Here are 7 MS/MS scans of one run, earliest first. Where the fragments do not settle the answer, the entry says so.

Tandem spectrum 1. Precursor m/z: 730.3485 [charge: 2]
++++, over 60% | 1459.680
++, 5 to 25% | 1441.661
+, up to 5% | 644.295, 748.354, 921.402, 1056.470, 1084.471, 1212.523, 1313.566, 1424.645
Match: SRAEAESW[Trp->Kynurenin]YQTK 40%
Ion assignments:
| m/z | ion |
|---|---|
| 1459.680 | p |
| 1084.471 | b9 |
| 921.402 | b8 |
| 1212.523 | b10 |
| 644.295 | b6 |
| 1313.566 | b11 |
| 1056.470 | a9 |

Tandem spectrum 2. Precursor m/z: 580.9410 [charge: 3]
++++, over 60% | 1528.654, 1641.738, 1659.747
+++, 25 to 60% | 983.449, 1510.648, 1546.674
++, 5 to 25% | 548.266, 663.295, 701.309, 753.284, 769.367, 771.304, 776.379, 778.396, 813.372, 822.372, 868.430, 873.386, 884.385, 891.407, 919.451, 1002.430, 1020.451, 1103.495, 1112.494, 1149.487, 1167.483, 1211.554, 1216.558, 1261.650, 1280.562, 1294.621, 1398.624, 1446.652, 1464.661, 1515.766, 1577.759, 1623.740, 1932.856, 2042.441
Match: unknown

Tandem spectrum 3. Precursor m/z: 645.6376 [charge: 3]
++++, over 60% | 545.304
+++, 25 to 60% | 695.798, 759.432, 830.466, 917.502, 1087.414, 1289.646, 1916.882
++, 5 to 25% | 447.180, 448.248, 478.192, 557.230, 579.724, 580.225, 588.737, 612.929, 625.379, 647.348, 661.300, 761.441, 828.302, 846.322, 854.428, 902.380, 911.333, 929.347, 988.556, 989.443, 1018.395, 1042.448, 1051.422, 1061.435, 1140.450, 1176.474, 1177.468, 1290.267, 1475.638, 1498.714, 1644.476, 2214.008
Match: SGGS[Phospho]RSFSTASAITPSVSR 35% or SGGSRS[Phospho]FSTASAITPSVSR 35% or S[Phospho]GGSRSFSTASAITPSVSR 15%
The doubt is over which residue is modified.
Ion assignments (top candidate):
| m/z | ion |
|---|---|
| 545.304 | y5 |
| 759.432 | y7 |
| 1087.414 | b11-H2O |
| 695.798 | b14++ |
| 917.502 | y9 |
| 830.466 | y8 |
| 580.225 | b12-NH3++ |
| 1018.395 | b10 |
| 448.248 | y4 |
| 988.556 | y10 |
| 661.300 | b7-H3PO4 |
| 588.737 | b12++ |
| 828.302 | b8-H2O |
| 929.347 | b9-H2O |
| 846.322 | b8 |
| 1176.474 | b12 |
| 579.724 | b12-H2O++ |

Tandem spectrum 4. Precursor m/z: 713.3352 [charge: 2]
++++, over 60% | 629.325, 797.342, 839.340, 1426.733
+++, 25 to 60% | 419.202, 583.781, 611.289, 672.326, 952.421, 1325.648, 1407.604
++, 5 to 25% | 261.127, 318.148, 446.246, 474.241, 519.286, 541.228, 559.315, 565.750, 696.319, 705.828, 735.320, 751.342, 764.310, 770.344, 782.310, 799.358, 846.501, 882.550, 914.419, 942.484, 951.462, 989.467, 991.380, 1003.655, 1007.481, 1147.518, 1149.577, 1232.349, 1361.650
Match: IM[Oxidation]NVIGEPIDER, carrying an aluminium ion in place of three protons (+23.958 Da) at an undetermined site 40%
Ion assignments:
| m/z | ion |
|---|---|
| 797.342 | b7 |
| 839.340 | y7 |
| 629.325 | y5 |
| 952.421 | y8 |
| 1147.518 | y10-H2O |
| 474.241 | b4 |
| 1007.481 | b9 |
| 764.310 | y6-H2O |
| 261.127 | b2 |
| 446.246 | a4 |
| 989.467 | b9-H2O |

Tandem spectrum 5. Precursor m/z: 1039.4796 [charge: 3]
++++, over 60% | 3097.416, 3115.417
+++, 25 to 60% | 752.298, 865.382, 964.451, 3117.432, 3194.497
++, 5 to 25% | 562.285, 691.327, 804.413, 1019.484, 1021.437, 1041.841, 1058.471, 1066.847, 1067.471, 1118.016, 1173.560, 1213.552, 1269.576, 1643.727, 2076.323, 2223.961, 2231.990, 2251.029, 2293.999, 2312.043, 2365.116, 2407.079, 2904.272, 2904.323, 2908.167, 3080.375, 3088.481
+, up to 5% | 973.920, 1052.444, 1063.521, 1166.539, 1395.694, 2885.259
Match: TLYEME[Methyl]LSQMQSHASDTSVVLSM[Oxidation]DNNR 10% or TLYE[Methyl]MELSQMQSHASDTSVVLSM[Oxidation]DNNR 10% or TLYEMELSQMQSHASD[Methyl]TSVVLSM[Oxidation]DNNR 10%
The doubt is over which residue is modified.
Ion assignments (top candidate):
| m/z | ion |
|---|---|
| 752.298 | y6 |
| 865.382 | y7 |
| 964.451 | y8 |
| 2365.116 | b21 |
| 1063.521 | y9 |
| 2885.259 | y25-NH3 |

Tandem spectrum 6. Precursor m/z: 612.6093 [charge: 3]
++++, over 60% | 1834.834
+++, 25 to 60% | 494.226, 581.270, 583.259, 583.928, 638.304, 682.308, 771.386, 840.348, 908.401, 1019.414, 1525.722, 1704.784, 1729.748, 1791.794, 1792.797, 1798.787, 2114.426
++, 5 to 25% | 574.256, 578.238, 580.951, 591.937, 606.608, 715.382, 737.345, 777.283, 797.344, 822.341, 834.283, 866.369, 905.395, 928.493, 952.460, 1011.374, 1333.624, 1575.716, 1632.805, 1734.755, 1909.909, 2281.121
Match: TDLEKDIISDTSGDFR + an aluminium ion in place of three protons (+23.958 Da) (site open) 40%
Ion assignments:
| m/z | ion |
|---|---|
| 581.270 | y5 |
| 682.308 | y6 |
| 494.226 | y4 |
| 1734.755 | y15 |
| 952.460 | b8 |
| 822.341 | b7-NH3 |
| 866.369 | y8-H2O |
| 797.344 | y7 |
| 606.608 | p-H2O+++ |

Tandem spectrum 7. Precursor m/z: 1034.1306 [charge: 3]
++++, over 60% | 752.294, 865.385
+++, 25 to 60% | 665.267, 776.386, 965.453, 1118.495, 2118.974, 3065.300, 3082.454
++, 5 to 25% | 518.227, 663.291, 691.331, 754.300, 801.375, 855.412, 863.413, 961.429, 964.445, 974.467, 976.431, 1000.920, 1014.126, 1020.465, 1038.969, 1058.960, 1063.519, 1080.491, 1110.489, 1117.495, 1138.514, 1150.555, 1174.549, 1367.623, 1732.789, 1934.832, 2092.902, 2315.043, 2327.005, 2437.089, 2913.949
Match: MFFDAELSQMQT[Dehydrated]HVSDTSVVLSM[Oxidation]DNNR 10% or MFFDAELSQMQTHVSDT[Dehydrated]SVVLSM[Oxidation]DNNR 10% or MFFDAELSQMQTHVSD[Dehydrated]TSVVLSM[Oxidation]DNNR 5% or MFFDAELSQMQTHVS[Dehydrated]DTSVVLSM[Oxidation]DNNR 5%
The doubt is over which residue is modified.
Ion assignments (top candidate):
| m/z | ion |
|---|---|
| 752.294 | y6 |
| 865.385 | y7 |
| 1118.495 | b20++ |
| 665.267 | y5 |
| 964.445 | y8 |
| 1063.519 | y9 |
| 1150.555 | y10 |
| 1080.491 | y19++ |
| 518.227 | y4 |

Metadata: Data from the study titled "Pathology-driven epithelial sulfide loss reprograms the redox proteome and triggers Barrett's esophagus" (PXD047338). The analysed material came from Homo sapiens. Biopsies lysed in HEN buffer with NBF-Cl; persulfidated proteins enriched (dimedone-based switch) or total proteome after methanol/chloroform precipitation; trypsin digestion, HLB desalting; nanoLC C18 gradient, timsTOF Pro 2 PASEF DDA; PEAKS Online. Sample conditions: material: esophageal biopsy. The proteins were cleaved with trypsin. Data acquired on timsTOF Pro 2.